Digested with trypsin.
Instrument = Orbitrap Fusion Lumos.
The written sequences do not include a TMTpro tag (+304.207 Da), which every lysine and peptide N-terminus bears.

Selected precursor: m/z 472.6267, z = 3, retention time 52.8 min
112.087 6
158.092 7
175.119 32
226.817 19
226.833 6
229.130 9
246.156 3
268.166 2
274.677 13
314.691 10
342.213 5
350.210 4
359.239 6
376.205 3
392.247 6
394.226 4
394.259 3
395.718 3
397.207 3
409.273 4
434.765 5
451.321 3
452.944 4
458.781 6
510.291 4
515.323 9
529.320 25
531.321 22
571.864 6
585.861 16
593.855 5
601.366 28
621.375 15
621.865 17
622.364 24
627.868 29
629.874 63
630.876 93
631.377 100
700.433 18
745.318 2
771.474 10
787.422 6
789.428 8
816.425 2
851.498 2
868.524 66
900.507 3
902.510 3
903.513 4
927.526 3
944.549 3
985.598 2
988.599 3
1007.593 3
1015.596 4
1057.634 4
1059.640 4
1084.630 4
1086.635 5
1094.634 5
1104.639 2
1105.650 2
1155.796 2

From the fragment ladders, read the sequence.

Precursor: m/z 472.6267; charge: 3+; neutral mass: 1414.858 Da.

y series | from C-terminus | start H2O + H+ (19.018):
y1 175.119: +156.101 = R
y2 246.156: +71.037 = A
y3 359.239: +113.083 = L/I
y5 601.366: +242.127 = a gap that fits E + L/I (order open)
y6 700.433: +99.067 = V
y7 771.474: +71.041 = A
y8 868.524: +97.050 = P
Delta mass, final y ion to intact peptide (MH+): 547.34 = a gap that fits R + S, after taking off the terminal +304.21 (order open)

b ions in order from the N-terminus, measured from a proton (1.007):
b1 392.247: +391.240 = S with the terminal +304.21
b 944.549: +552.302 = an unread stretch
b 1057.634: +113.085 = L/I
Last b -> MH+ - H2O (whole peptide): 340.22 = an unread stretch

Across the two ladders, b 392.247 to the complement of y 868.524: 156.10 = R
Across the two ladders, b 944.549 to the complement of y 601.366: 129.04 = E

The matching sequence is SRPAVELLAR, which has a calculated mass of 1414.858 Da. Caveat: nothing in these steps tells L from I.

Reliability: 99%
Ions assigned:
112.087  Imm-R-NH3
158.092  y1-NH3
175.119  y1
229.130  y2-NH3
246.156  y2
268.166  internal PAV
274.677  b2^2+
314.691  b3-NH3^2+
342.213  y3-NH3
350.210  b4-NH3^2+
359.239  y3
392.247  b1
397.207  internal PAVE
434.765  y8^2+
510.291  internal PAVEL
529.320  b7^2+
531.321  b2-NH3
585.861  b8^2+
601.366  y5
621.375  b9^2+
700.433  y6
771.474  y7
851.498  y8-NH3
868.524  y8
927.526  b6-NH3
944.549  b6
1007.593  y9-NH3
1057.634  b7